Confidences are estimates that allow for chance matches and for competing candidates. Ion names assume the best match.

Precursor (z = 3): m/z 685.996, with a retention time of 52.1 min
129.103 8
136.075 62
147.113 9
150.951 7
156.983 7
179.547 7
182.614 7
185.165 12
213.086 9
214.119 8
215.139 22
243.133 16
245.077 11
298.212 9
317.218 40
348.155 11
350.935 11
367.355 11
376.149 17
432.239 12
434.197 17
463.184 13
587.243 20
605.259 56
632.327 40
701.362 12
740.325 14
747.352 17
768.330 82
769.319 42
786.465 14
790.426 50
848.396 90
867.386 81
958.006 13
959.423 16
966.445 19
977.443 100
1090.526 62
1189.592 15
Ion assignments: 147.113 y1 +K, 317.218 y3 +GI, 432.239 y4 +D, 632.327 y6 +AE, 747.352 y7 +D, 848.396 y8 +T, 977.443 y9 +E, 1090.526 y10 +I, 1189.592 y11 +V, 213.086 b2 +PD, 376.149 b3 +Y, 463.184 b4 +S, 605.259 b6 +AA, 768.330 b7 +Y, 867.386 b8 +V, 966.445 b9 +V, 129.103 y1-H2O, 959.423 y9-H2O, 587.243 b6-H2O, 348.155 a3, 740.325 a7, 215.139 int IE-CO, 243.133 int IE, 245.077 int ED, 136.075 Imm-Y
Interpretation: PDYSAAYVVIETDAEDGIK
Match confidence: 99%
Calculated mass: 2054.9684 Da
Explained intensity: 79%
Bonds covered: 14 of 18
Taxon: Homo sapiens
Order not shown by the fragments: P1-D2, A14-E15, G17-I18

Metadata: The sample is from Homo sapiens. Ions fragmented via HCD.